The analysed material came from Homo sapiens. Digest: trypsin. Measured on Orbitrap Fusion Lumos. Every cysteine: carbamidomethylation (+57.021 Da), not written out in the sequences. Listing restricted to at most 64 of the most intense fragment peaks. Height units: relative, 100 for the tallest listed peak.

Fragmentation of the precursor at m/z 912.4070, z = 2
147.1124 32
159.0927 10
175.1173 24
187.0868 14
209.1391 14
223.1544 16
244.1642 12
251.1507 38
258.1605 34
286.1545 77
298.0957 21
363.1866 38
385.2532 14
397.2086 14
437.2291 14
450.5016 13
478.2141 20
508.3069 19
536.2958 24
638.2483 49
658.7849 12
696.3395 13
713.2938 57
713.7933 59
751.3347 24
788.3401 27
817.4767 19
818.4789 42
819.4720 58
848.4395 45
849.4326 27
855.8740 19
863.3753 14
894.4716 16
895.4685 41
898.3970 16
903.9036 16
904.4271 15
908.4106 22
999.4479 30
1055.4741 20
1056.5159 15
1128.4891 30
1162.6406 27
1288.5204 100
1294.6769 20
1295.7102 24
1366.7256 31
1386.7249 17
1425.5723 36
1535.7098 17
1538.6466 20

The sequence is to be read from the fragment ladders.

The precursor m/z of 912.4070 at charge 2+ translates to a neutral mass of 1822.799 Da.

Starting from water plus a proton (19.018), the y series reads from the C-terminus:
y1 147.1124: +128.0946 = K
y3 363.1866: +216.0742 = tentatively D + T, or E + S, order unknown
y4 478.2141: +115.0275 = D
y5 638.2483: +160.0342 = C(+57.02)
y6 751.3347: +113.0864 = L/I
y7 898.3970: +147.0623 = F
y8 999.4479: +101.0509 = T
y9 1128.4891: +129.0412 = E
y10 1288.5204: +160.0313 = C(+57.02)
y11 1425.5723: +137.0519 = H
y12 1538.6466: +113.0743 = L/I
Gap from the last y ion to MH+: 285.16 = tentatively E + R, or V + W, order unknown

Reading the b ions from the N-terminus, with a proton (1.007) as the start:
b2 286.1545: +285.1472 = tentatively E + R, or V + W, order unknown
b4 536.2958: +250.1413 = tentatively H + L/I, order unknown
b5 696.3395: +160.0437 = C(+57.02)

Partial sequence: [gap 285.1472]LHCETFLCD[gap 216.0742]K. Each L may be isoleucine.

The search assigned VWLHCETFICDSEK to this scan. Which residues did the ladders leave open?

VW weighs 285.148, for the gap of 285.1472.
SE weighs 216.075, for the gap of 216.0742.
Whole peptide: calculated 1822.802 Da, measured 1822.799.

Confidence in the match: almost certain
Annotated peaks: {"147.1124": "y_1", "363.1866": "y_3", "478.2141": "y_4", "638.2483": "y_5", "751.3347": "y_6", "898.3970": "y_7", "999.4479": "y_8", "1128.4891": "y_9", "1288.5204": "y_10", "1425.5723": "y_11", "713.2938": "y_11++", "1538.6466": "y_12", "286.1545": "b_2", "536.2958": "b_4", "696.3395": "b_5", "908.4106": "b_7-H2O", "1055.4741": "b_8-H2O", "258.1605": "a_2", "903.9036": "parent-NH3++", "223.1544": "internal LH-CO", "251.1507": "internal LH", "298.0957": "internal HC", "437.2291": "internal WLH", "159.0927": "imm W", "713.7933": "y_11++ 13C"}